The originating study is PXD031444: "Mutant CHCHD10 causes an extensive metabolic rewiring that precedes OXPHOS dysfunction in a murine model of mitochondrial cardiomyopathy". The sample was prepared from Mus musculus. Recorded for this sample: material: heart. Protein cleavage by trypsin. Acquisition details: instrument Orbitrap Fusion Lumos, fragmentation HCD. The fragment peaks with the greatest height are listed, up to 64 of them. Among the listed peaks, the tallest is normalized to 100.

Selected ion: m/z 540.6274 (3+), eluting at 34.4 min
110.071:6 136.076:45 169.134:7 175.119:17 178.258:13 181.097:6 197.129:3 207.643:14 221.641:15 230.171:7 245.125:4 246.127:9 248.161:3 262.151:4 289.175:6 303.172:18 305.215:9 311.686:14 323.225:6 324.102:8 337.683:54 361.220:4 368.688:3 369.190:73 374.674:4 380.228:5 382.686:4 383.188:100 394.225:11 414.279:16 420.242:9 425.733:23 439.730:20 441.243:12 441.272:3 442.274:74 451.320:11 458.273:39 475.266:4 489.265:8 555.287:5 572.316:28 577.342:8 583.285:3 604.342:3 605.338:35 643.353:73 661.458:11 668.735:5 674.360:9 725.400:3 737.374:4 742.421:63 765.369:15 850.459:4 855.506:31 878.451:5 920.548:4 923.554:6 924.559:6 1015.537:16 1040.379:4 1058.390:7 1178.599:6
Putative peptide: (+304.21)-HYC(+57.02)IVANPVSR (99%)
Mass error: +1.8 ppm | Intensity explained: 67% | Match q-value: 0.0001 | Residues whose order the peaks leave open: none
Interpreted peaks: 110.071 -> imm H, 136.076 -> imm Y, 169.134 -> internal PV-CO, 175.119 -> y(1), 197.129 -> internal PV, 221.641 -> b(1)++, 245.125 -> y(2)-NH3, 262.151 -> y(2), 303.172 -> b(2)++, 305.215 -> whole tag, 324.102 -> internal YC(+57.02), 361.220 -> y(3), 383.188 -> b(3)++, 414.279 -> a(1), 439.730 -> b(4)++, 441.243 -> y(4)-NH3, 442.274 -> b(1), 458.273 -> y(4), 489.265 -> b(5)++, 555.287 -> y(5)-NH3, 572.316 -> y(5), 577.342 -> a(2), 605.338 -> b(2), 643.353 -> y(6), 725.400 -> y(7)-NH3, 737.374 -> a(3), 742.421 -> y(7), 765.369 -> b(3), 850.459 -> a(4), 855.506 -> y(8), 878.451 -> b(4), 1015.537 -> y(9), 1178.599 -> y(10)